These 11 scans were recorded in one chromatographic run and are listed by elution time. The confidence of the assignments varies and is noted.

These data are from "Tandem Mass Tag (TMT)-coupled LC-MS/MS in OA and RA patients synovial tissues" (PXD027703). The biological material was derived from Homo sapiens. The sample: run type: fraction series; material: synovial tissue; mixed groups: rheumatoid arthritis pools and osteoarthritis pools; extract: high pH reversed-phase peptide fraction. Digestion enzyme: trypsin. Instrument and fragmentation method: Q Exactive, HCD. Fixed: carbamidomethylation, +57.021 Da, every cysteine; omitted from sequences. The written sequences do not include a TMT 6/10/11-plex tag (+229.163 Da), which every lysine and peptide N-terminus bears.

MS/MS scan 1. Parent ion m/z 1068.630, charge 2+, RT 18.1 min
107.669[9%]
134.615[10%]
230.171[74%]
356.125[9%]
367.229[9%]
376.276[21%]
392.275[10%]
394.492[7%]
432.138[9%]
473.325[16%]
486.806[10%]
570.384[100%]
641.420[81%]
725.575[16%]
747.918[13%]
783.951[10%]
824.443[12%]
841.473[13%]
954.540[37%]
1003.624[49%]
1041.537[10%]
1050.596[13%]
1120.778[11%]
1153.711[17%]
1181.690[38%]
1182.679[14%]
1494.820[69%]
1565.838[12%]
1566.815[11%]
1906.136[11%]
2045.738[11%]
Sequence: HSLEQKPTDAPPK selected as M+1
Certainty: confident
Alternatives: none close
Monoisotopic mass: 2134.2355 Da
Species: Homo sapiens
Precursor neutral mass: 2135.245 Da (M+1 peak)
Order not shown by the fragments: S2-Q5, P7-D9
What each peak is:
ion	m/z
y3+	570.38
y4+	641.42
tag ion	230.17
b9+	1494.82
b6+	1181.69
y7+	954.54
y1+	376.28
a6+	1153.71
y2+	473.33
b9++	747.92
b10+	1565.84
b5+	824.44
b1+	367.23

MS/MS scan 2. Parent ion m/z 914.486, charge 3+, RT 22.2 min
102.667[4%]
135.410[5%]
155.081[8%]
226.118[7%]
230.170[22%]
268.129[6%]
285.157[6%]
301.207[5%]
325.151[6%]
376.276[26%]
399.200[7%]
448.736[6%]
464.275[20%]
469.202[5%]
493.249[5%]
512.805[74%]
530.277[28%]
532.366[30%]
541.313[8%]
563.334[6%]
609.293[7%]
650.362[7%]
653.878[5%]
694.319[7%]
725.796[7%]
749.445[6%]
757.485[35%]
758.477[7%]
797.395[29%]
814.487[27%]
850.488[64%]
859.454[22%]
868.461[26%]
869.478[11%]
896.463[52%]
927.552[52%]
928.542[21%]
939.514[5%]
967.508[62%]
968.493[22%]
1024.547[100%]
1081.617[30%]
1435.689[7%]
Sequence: GEGGPP[Oxidation]GVAGPP[Oxidation]GGSGPAGPP[Oxidation]GPQGVK
Certainty: leaning
Alternatives: none close
Precursor neutral mass: 2740.436 Da
What each peak is:
ion	m/z
y8++	512.81
b9+	967.51
y7+	927.55
b8+	896.46
y5+	757.49
y9+	1081.62
y3+	532.37
b7+	797.40
b4+	530.28
y6+	814.49
y1+	376.28
y17++	859.45
tag ion	230.17
y7++	464.28
internal-GP	155.08
y9++	541.31
b15+	1435.69
internal-PQ	226.12
internal-GPP[Oxidation]	268.13
internal-QGV	285.16
internal-GGPP[Oxidation]	325.15
internal-PP[Oxidation]GGSG	469.20
a9+	939.51
y12++	653.88

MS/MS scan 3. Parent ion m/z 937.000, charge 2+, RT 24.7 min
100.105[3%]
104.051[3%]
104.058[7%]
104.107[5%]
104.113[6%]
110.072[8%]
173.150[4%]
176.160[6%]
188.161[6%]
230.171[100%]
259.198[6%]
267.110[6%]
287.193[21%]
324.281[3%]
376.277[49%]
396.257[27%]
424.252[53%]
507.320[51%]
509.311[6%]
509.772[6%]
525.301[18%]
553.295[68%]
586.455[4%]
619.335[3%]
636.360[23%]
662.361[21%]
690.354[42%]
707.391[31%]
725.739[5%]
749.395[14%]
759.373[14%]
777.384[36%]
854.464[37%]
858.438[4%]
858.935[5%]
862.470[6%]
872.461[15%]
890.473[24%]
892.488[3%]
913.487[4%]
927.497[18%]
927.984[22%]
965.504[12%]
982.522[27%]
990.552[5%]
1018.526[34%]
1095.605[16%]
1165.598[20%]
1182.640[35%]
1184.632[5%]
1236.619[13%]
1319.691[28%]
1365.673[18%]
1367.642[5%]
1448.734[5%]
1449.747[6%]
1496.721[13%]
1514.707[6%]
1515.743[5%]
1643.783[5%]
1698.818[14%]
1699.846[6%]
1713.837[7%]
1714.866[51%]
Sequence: GHEHSIQFAEMK selected as M+1
Certainty: confident
Alternatives: none close
Monoisotopic mass: 1870.9765 Da
Species: Homo sapiens
Precursor neutral mass: 1871.985 Da (M+1 peak)
Order not shown by the fragments: none
What each peak is:
ion	m/z
tag ion	230.17
b3+	553.30
b2+	424.25
y2+	507.32
y1+	376.28
b4+	690.35
y5+	854.46
b5+	777.38
y8+	1182.64
b7+	1018.53
y4+	707.39
y9+	1319.69
y6+	982.52
a2+	396.26
b6+	890.47
y3+	636.36
prec-NH3++	927.98
a4+	662.36
b1+	287.19
b8+	1165.60
b10+	1365.67
a3+	525.30
prec-H2O++	927.50
y7+	1095.61
b6-H2O+	872.46
a5+	749.40
b5-H2O+	759.37
b9+	1236.62
b11+	1496.72
y6-NH3+	965.50
imm H	110.07
internal-HE	267.11
y10+ isotope	1449.75
a6+	862.47
a1+	259.20
b7++	509.77
y10+	1448.73
y3-NH3+	619.34
imm M	104.05

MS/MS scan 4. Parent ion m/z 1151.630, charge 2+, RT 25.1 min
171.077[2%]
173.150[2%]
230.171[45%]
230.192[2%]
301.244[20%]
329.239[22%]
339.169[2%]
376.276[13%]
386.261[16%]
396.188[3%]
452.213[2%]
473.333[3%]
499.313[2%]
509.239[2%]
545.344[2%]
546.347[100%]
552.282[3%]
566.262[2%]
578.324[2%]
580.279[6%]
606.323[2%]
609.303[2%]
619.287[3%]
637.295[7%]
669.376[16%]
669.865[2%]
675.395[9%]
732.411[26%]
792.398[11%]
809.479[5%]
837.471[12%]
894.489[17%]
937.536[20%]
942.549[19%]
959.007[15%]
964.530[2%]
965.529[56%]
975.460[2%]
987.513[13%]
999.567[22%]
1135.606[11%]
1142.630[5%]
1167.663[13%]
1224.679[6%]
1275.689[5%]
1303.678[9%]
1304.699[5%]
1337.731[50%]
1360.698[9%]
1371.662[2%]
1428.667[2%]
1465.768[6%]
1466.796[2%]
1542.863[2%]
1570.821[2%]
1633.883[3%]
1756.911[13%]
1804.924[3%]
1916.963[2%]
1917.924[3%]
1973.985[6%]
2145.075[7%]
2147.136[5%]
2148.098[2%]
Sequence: VGP[Oxidation]P[Oxidation]GPAGAP[Oxidation]GPAGPLGEP[Oxidation]GK
Certainty: leaning
Alternatives: none close
Precursor neutral mass: 2301.245 Da
What each peak is:
ion	m/z
y3+	546.35
b9+	965.53
y12+	1337.73
tag ion	230.17
y5+	732.41
b1+	329.24
y8+	999.57
a9+	937.54
a1+	301.24
y7+	942.55
b8+	894.49
b2+	386.26
b5+	669.38
y19++	959.01
b18+	1756.91
y20++	987.51
y1+	376.28
y10+	1167.66
b7+	837.47
b11+	1135.61
y4+	675.40
b14+	1360.70
b13+	1303.68
y14+	1465.77
y11+	1224.68
a13+	1275.69
a7+	809.48
prec-H2O++	1142.63
y16+	1633.88
internal-P[Oxidation]GPAG	396.19
internal-GP[Oxidation]	171.08
internal-P[Oxidation]P[Oxidation]GPAG	509.24
internal-P[Oxidation]GPA	339.17
b3+	499.31
internal-P[Oxidation]P[Oxidation]GPA	452.21

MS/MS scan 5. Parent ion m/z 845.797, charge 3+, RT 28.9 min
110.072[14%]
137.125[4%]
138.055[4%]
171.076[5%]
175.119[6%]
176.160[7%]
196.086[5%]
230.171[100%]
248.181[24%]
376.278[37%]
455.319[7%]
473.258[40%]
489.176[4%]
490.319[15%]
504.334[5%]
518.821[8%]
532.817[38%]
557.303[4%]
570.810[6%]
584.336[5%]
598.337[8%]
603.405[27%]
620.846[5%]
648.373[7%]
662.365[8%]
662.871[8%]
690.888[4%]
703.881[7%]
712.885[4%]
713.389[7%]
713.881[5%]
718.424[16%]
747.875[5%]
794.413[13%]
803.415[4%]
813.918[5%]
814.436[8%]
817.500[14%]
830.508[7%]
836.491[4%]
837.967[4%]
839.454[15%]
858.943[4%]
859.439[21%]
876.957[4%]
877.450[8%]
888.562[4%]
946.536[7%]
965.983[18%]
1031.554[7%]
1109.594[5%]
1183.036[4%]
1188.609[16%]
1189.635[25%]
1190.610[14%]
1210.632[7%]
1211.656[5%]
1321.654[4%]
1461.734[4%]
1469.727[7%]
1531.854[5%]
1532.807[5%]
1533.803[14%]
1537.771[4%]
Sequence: AGDKPHMQTYEVDLNK selected as M+2
Certainty: confident
Alternatives: none close
Monoisotopic mass: 2532.3615 Da
Species: Homo sapiens
Precursor neutral mass: 2534.369 Da (M+2 peak)
Order not shown by the fragments: A1-D3, P5-H6
What each peak is:
ion	m/z
tag ion	230.17
b3+	473.26
b6++	532.82
y1+	376.28
y3+	603.41
b11++ isotope	859.44
b13++	965.98
y4+	718.42
y2+	490.32
prec-NH3+++	839.45
imm H	110.07
y5+	817.50
b10++	794.41
b8++ isotope	662.87
b8++	662.37
b7++	598.34
y8+	1210.63
y10+	1469.73
y6+	946.54
b9-H2O++	703.88
internal-KP	455.32
b9++ isotope	713.39
b4+	830.51
y7+	1109.59
b11++	858.94
b9++	712.89

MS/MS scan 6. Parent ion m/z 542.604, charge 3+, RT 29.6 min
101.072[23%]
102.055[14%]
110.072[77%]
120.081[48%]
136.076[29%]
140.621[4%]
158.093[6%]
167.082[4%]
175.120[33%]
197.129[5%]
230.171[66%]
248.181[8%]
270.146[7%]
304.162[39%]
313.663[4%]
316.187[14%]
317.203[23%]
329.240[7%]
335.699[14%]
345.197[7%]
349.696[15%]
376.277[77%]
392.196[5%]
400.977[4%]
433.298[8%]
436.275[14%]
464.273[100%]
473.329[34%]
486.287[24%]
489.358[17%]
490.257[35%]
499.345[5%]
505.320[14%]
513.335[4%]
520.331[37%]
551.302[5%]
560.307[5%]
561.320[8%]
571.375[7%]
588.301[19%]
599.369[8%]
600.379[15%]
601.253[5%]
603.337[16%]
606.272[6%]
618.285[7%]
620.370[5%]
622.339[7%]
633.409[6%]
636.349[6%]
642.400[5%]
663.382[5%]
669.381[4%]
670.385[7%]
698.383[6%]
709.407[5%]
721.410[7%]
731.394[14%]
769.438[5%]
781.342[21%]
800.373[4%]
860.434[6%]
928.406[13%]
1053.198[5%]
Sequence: SFPHFYQADER
Certainty: confident
Alternatives: none close
Monoisotopic mass: 1624.7837 Da
Species: Homo sapiens
Precursor neutral mass: 1624.790 Da
Order not shown by the fragments: Q7-D9
What each peak is:
ion	m/z
b2+	464.27
imm H	110.07
tag ion	230.17
imm F	120.08
y2+	304.16
y1+	175.12
imm Y	136.08
imm Q	101.07
b1+	317.20
y6+	781.34
b4++	349.70
imm E	102.06
a2+	436.28
y7+	928.41
b3+	561.32
y5+	618.29
a4+	670.39
y1-NH3+	158.09
b4+	698.38
y5-NH3+	601.25

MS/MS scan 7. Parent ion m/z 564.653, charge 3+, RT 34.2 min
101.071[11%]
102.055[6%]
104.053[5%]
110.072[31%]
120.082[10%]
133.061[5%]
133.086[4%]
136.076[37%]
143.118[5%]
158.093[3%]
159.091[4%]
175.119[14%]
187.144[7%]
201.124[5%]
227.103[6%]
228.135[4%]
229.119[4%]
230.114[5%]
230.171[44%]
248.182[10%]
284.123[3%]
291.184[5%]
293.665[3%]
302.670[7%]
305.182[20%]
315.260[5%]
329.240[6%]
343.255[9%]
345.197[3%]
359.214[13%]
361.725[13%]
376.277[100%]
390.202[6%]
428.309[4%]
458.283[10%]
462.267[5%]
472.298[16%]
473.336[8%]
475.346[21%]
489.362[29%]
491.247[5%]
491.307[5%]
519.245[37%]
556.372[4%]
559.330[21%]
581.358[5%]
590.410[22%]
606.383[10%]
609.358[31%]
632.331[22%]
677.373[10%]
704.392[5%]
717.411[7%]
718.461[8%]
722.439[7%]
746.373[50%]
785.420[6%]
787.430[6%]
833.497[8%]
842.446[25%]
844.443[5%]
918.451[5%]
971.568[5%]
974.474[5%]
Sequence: CEININ[Deamidated]GATLK
Certainty: confident
Alternatives: none close
Monoisotopic mass: 1690.9330 Da
Species: Homo sapiens
Precursor neutral mass: 1690.937 Da
Order not shown by the fragments: G7-A8
What each peak is:
ion	m/z
y1+	376.28
b4+	746.37
tag ion	230.17
b2+	519.25
y2+	489.36
b3+	632.33
y3+	590.41
y6+	833.50
y5+	718.46
imm E	102.06
b1+	390.20
a2+	491.25
internal-GAT	230.11

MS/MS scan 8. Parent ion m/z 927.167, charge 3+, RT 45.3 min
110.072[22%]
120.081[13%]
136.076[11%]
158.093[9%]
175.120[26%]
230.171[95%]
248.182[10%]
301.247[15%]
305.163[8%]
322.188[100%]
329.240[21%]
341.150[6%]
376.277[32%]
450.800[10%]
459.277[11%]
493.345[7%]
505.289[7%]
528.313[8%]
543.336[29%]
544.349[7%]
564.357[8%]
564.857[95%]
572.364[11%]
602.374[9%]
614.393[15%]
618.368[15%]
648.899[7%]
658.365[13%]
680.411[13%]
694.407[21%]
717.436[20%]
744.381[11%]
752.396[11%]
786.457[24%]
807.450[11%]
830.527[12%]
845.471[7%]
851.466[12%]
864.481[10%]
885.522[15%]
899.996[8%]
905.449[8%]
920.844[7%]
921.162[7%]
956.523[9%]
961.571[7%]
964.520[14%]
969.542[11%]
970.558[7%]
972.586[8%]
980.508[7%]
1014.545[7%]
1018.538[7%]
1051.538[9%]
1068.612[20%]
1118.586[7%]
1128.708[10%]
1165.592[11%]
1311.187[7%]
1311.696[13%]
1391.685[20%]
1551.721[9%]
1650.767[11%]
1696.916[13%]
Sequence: VVDKIDVCPENAEVTLTDFR selected as M+1
Certainty: confident
Alternatives: none close
Monoisotopic mass: 2777.4675 Da
Species: Homo sapiens
Precursor neutral mass: 2778.479 Da (M+1 peak)
Order not shown by the fragments: V2-D3, I5-D6, P9-E10, T15-D18
What each peak is:
ion	m/z
y2+	322.19
b6++	564.86
tag ion	230.17
b3+	543.34
y1+	175.12
b8++	694.41
b1+	329.24
y12+	1391.69
b7++	614.39
a1+	301.25
b13++	964.52
imm F	120.08
y7+	851.47
internal-VDK	572.36
y6+	752.40
b10++	807.45
y10+	1165.59
b6+	1128.71
b11++	864.48
b4++	450.80
y9+	1051.54
y1-NH3+	158.09
y13+	1551.72
y2-NH3+	305.16
b12++	900.00
y8+	980.51
y17++	1118.59
prec-NH3+++	921.16

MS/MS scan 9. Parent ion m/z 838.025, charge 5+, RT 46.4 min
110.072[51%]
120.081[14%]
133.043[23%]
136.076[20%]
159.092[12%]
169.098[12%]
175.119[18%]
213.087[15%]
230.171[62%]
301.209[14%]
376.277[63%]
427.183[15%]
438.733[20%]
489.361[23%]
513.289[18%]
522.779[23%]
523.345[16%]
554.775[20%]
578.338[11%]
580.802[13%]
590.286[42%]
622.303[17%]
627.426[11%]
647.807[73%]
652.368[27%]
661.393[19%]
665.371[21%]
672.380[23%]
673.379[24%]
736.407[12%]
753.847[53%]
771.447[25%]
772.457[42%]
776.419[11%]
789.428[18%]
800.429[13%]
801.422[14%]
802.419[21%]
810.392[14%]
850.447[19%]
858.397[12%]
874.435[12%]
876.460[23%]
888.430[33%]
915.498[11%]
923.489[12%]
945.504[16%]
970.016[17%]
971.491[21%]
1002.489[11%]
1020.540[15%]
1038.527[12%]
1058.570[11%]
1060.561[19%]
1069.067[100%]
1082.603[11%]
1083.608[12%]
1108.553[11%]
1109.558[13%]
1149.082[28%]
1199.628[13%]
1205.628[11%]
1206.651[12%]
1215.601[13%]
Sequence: APDAGGCLHADPDLGVLCPTGCQLQEALLQQERPIR selected as M+1
Certainty: fairly confident
Alternatives: none close
Monoisotopic mass: 4184.0768 Da
Species: Homo sapiens
Precursor neutral mass: 4185.089 Da (M+1 peak)
Order not shown by the fragments: P2-D3, A4-C7, A10-D11, P12-D13, G15-V16, G21-I35
What each peak is:
ion	m/z
y18++	1069.07
b11++	647.81
tag ion	230.17
b13++	753.85
imm H	110.07
b16++	888.43
y19++	1149.08
imm C(cam)	133.04
b8+	971.49
b9++	554.78
y18-NH3++	1060.56
b3+	513.29
y1+	175.12
y16++	970.02
y4-H2O+	523.35
internal-PD	213.09
y17++	1020.54
b1+	301.21
b14++	810.39
b9+ isotope	1109.56
b7+	858.40
y20++	1205.63
b9+	1108.55

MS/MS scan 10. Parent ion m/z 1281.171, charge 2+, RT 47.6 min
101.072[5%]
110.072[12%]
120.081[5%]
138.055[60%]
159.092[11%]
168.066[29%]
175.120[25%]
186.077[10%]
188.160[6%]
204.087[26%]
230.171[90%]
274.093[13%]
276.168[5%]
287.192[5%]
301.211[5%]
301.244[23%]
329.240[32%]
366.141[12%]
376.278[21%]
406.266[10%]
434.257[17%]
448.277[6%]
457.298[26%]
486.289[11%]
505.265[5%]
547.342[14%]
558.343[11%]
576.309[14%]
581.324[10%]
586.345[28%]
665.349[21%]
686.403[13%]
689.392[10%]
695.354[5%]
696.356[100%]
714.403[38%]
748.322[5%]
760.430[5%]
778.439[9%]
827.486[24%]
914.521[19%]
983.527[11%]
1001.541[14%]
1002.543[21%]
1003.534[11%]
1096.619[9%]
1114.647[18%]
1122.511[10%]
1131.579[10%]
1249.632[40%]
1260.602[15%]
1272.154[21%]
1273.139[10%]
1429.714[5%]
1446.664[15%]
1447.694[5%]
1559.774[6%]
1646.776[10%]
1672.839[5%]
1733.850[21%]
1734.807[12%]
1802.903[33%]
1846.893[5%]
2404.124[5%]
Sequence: VQEQLSSLWEENQALATQTR selected as M+1
Certainty: confident
Alternatives: none close
Monoisotopic mass: 2559.3132 Da
Species: Homo sapiens
Precursor neutral mass: 2560.327 Da (M+1 peak)
Order not shown by the fragments: T17-Q18
What each peak is:
ion	m/z
tag ion	230.17
b4+	714.40
b1+	329.24
b3+	586.35
b2+	457.30
y1+	175.12
b5+	827.49
a1+	301.24
y9+	1002.54
y15+	1733.85
prec-NH3++	1272.15
b6+	914.52
b8+	1114.65
y11+	1260.60
y5+	576.31
b7+	1001.54
a4+	686.40
b7-H2O+	983.53
a3+	558.34
imm W	159.09
y6+	689.39
y10+	1131.58
b8-H2O+	1096.62
y13+	1559.77
y16+	1846.89
y7+	760.43
y4+	505.27
y2+	276.17
b12+	1672.84
imm Q	101.07

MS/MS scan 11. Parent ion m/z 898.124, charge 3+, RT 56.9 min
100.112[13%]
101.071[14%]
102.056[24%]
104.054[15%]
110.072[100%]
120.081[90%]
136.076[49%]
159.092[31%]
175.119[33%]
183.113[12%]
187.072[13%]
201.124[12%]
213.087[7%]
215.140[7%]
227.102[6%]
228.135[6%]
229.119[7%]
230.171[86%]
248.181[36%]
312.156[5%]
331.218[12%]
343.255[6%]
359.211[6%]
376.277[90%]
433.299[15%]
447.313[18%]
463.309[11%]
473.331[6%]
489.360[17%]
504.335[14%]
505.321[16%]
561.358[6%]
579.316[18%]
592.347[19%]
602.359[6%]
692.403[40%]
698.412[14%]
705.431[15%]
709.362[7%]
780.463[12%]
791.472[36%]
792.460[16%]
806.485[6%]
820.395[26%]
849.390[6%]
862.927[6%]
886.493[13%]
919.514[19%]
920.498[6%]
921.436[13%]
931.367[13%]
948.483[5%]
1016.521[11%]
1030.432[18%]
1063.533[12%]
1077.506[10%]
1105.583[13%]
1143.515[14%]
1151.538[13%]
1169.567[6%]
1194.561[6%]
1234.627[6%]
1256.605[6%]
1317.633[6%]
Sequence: FAMIVQGEEVTLLVNCEEHSR selected as M+2
Certainty: confident
Alternatives: none close
Monoisotopic mass: 2689.3407 Da
Species: Homo sapiens
Precursor neutral mass: 2691.350 Da (M+2 peak)
Order not shown by the fragments: F1-M3, G7-E8, V10-T11, N15-S20
What each peak is:
ion	m/z
imm H	110.07
imm F	120.08
tag ion	230.17
b4+	692.40
b5+	791.47
y1+	175.12
imm E	102.06
b6+	919.51
b3+	579.32
y8+	1030.43
imm M	104.05
imm Q	101.07
y9+	1143.52
b8+	1105.58
y7+	931.37
y10+	1256.61
b9+	1234.63
y14-NH3++	849.39